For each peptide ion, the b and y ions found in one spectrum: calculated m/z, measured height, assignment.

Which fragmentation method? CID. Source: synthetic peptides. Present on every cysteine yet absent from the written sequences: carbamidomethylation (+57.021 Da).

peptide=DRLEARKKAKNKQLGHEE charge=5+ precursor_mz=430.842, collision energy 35
148.060;10% (y1)
207.585;1% (y3 2+)
236.095;1% (y4 2+)
272.135;2% (b2)
277.103;5% (y2)
280.812;1% (y7 3+)
290.503;1% (b7 3+)
292.637;3% (y5 2+)
318.826;1% (y8 3+)
333.202;7% (b8 3+)
356.667;12% (y6 2+)
356.881;12% (b9 3+)
361.524;9% (y9 3+)
371.204;4% (b6 2+)
385.204;9% (y10 3+)
385.219;9% (b3)
399.579;28% (b10 3+)
414.162;23% (y3)
420.714;60% (y7 2+)
435.251;2% (b7 2+)
437.593;5% (b11 3+)
471.183;24% (y4)
477.736;100% (y8 2+)
480.292;77% (b12 3+)
499.299;5% (b8 2+)
514.262;56% (b4)
522.978;10% (b13 3+)
534.817;7% (b9 2+)
541.783;3% (y9 2+)
546.313;3% (y14 3+)
560.672;1% (b14 3+)
577.302;2% (y10 2+)
579.680;2% (b15 3+)
584.267;20% (y5)
585.299;8% (b5)
598.865;6% (b10 2+)
641.349;1% (y11 2+)
655.886;1% (b11 2+)
668.380;1% (b17 3+)
679.055;1% (y17 3+)
712.326;2% (y6)
719.934;1% (b12 2+)
741.400;1% (b6)
783.447;1% (y13 2+)
783.963;1% (b13 2+)
818.966;1% (y14 2+)
840.421;1% (y7)
840.505;1% (b14 2+)
869.495;1% (b7)
937.545;1% (b16 2+)
954.464;1% (y8)

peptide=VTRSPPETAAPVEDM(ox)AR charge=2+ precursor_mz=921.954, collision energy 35
357.224;15% (b3)
393.191;20% (y3)
444.257;21% (b4)
470.248;4% (b9 2+)
488.232;1% (y9 2+)
508.218;9% (y4)
538.756;1% (y10 2+)
541.309;1% (b5)
554.293;5% (b11 2+)
603.277;1% (y11 2+)
637.261;3% (y5)
638.362;2% (b6)
651.803;1% (y12 2+)
668.349;15% (b13 2+)
700.330;11% (y13 2+)
736.329;1% (y6)
767.405;31% (b7)
799.380;11% (b15 2+)
821.896;7% (y15 2+)
833.382;15% (y7)
868.452;33% (b8)
872.420;6% (y16 2+)
904.419;100% (y8)
939.489;10% (b9)
975.456;8% (y9)
1010.527;18% (b10)
1076.504;19% (y10)
1107.579;1% (b11)
1206.648;5% (b12)
1302.599;1% (y12)
1335.690;36% (b13)
1399.652;17% (y13)
1450.717;56% (b14)
1486.684;7% (y14)
1597.753;2% (b15)
1668.790;3% (b16)

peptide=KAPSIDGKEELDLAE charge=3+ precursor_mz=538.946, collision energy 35
200.139;1% (b2)
219.098;6% (y2)
249.158;1% (b5 2+)
297.192;1% (b3)
306.671;1% (b6 2+)
332.182;2% (y3)
384.224;1% (b4)
399.229;1% (b8 2+)
447.209;5% (y4)
463.751;1% (b9 2+)
473.740;1% (y8 2+)
497.308;2% (b5)
502.251;4% (y9 2+)
528.272;5% (b10 2+)
559.764;1% (y10 2+)
560.293;2% (y5)
584.814;19% (b11 2+)
612.335;2% (b6)
616.306;1% (y11 2+)
642.328;15% (b12 2+)
669.357;10% (b7)
689.335;1% (y6)
698.870;35% (b13 2+)
708.349;1% (y13 2+)
734.388;100% (b14 2+)
743.867;3% (y14 2+)
797.452;1% (b8)
818.378;1% (y7)
926.494;1% (b9)
946.473;1% (y8)
1003.494;1% (y9)
1118.521;1% (y10)

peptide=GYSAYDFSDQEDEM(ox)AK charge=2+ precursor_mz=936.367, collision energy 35
308.124;2% (b3)
365.185;7% (y3)
379.161;3% (b4)
491.195;1% (y8 2+)
494.228;12% (y4)
534.711;1% (y9 2+)
542.225;9% (b5)
608.245;2% (y10 2+)
609.255;23% (y5)
657.251;12% (b6)
665.759;2% (y11 2+)
738.297;26% (y6)
747.290;10% (y12 2+)
782.809;14% (y13 2+)
804.320;32% (b7)
826.325;28% (y14 2+)
866.356;23% (y7)
891.352;14% (b8)
907.857;1% (y15 2+)
981.383;44% (y8)
1006.379;10% (b9)
1068.415;100% (y9)
1134.438;7% (b10)
1215.483;65% (y10)
1263.480;9% (b11)
1330.510;80% (y11)
1378.507;9% (b12)
1493.574;29% (y12)
1507.550;5% (b13)
1564.611;4% (y13)
1651.643;1% (y14)
1654.585;5% (b14)
1725.622;5% (b15)

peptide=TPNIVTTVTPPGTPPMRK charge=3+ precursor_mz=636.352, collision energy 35
199.108;4% (b2)
266.157;1% (y4 2+)
303.214;1% (y2)
313.151;3% (b3)
314.684;5% (y5 2+)
365.207;1% (y6 2+)
426.235;12% (b4)
434.254;2% (y3)
442.245;5% (y8 2+)
490.771;100% (y9 2+)
525.303;9% (b5)
531.307;4% (y4)
541.295;17% (y10 2+)
590.829;7% (y11 2+)
628.360;24% (y5)
641.353;1% (y12 2+)
691.877;34% (y13 2+)
727.398;3% (b7)
729.408;4% (y6)
741.411;61% (y14 2+)
786.429;7% (y7)
797.953;10% (y15 2+)
826.467;6% (b8)
854.974;20% (y16 2+)
880.972;3% (b17 2+)
883.482;19% (y8)
903.501;3% (y17 2+)
927.515;9% (b9)
980.535;10% (y9)
1024.567;1% (b10)
1081.582;2% (y10)
1121.620;1% (b11)
1178.642;1% (b12)
1279.689;1% (b13)

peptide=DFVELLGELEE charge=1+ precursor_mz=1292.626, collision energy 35
362.171;1% (b3)
390.187;1% (y3)
491.214;1% (b4)
519.230;1% (y4)
576.251;1% (y5)
604.298;3% (b5)
689.335;8% (y6)
717.382;2% (b6)
774.403;1% (b7)
802.419;2% (y7)
903.446;52% (b8)
931.462;1% (y8)
1016.530;44% (b9)
1030.530;4% (y9)
1145.573;100% (b10)
1177.599;5% (y10)

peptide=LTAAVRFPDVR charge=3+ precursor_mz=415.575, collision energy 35
175.119;1% (y1)
195.111;1% (y3 2+)
215.139;12% (b2)
243.637;1% (y4 2+)
274.187;15% (y2)
286.176;1% (b3)
306.695;1% (b6 2+)
317.171;1% (y5 2+)
357.213;1% (b4)
380.229;1% (b7 2+)
389.214;2% (y3)
395.222;2% (y6 2+)
428.756;1% (b8 2+)
444.756;5% (y7 2+)
456.282;1% (b5)
480.275;10% (y8 2+)
486.267;7% (y4)
486.269;7% (b9 2+)
515.793;100% (y9 2+)
566.317;18% (y10 2+)
612.383;1% (b6)
633.336;1% (y5)
759.451;1% (b7)

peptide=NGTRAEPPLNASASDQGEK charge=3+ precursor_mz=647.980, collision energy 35
273.119;1% (b3)
276.155;1% (y2)
315.154;1% (b6 2+)
332.151;1% (y6 2+)
333.177;5% (y3)
363.680;4% (b7 2+)
367.669;1% (y7 2+)
411.185;2% (y8 2+)
412.206;14% (b8 2+)
446.704;6% (y9 2+)
461.235;10% (y4)
468.749;38% (b9 2+)
500.258;2% (b5)
503.725;17% (y10 2+)
525.770;36% (b10 2+)
561.289;100% (b11 2+)
576.262;15% (y5)
604.805;58% (b12 2+)
608.794;3% (y12 2+)
629.300;55% (b6)
640.323;24% (b13 2+)
657.320;38% (y13 2+)
663.294;64% (y6)
683.839;22% (b14 2+)
721.842;1% (y14 2+)
726.353;3% (b7)
734.332;47% (y7)
741.353;7% (b15 2+)
757.360;1% (y15 2+)
805.382;11% (b16 2+)
821.364;72% (y8)
823.406;4% (b8)
833.893;5% (b17 2+)
835.411;3% (y16 2+)
885.935;1% (y17 2+)
892.401;21% (y9)
898.414;18% (b18 2+)
936.490;21% (b9)
1006.444;18% (y10)
1050.533;5% (b10)
1119.528;1% (y11)
1121.570;2% (b11)
1208.602;1% (b12)
1216.580;1% (y12)
1279.639;1% (b13)
1313.633;1% (y13)
1366.671;1% (b14)

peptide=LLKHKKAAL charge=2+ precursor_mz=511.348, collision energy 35
227.175;15% (b2)
274.176;2% (y3)
310.716;11% (b5 2+)
334.216;8% (y6 2+)
355.270;17% (b3)
374.763;4% (b6 2+)
398.264;64% (y7 2+)
402.271;40% (y4)
445.800;59% (b8 2+)
454.806;68% (y8 2+)
530.366;20% (y5)
620.424;23% (b5)
667.425;100% (y6)
748.519;2% (b6)
795.520;28% (y7)
890.593;2% (b8)
908.604;6% (y8)

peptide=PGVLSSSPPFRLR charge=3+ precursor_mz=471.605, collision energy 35
155.081;12% (b2)
175.119;1% (y1)
254.150;22% (b3)
288.203;1% (y2)
296.190;1% (y4 2+)
344.716;1% (y5 2+)
367.234;8% (b4)
393.243;8% (y6 2+)
436.759;5% (y7 2+)
444.304;1% (y3)
454.266;3% (b5)
480.275;16% (y8 2+)
523.791;100% (y9 2+)
541.298;1% (b6)
563.306;1% (b11 2+)
580.333;64% (y10 2+)
591.373;1% (y4)
619.848;1% (b12 2+)
628.330;1% (b7)
629.867;29% (y11 2+)
658.378;49% (y12 2+)
688.425;1% (y5)
725.383;1% (b8)
785.478;1% (y6)
872.510;1% (y7)
959.542;1% (y8)
969.504;1% (b10)
1046.574;1% (y9)
1159.658;1% (y10)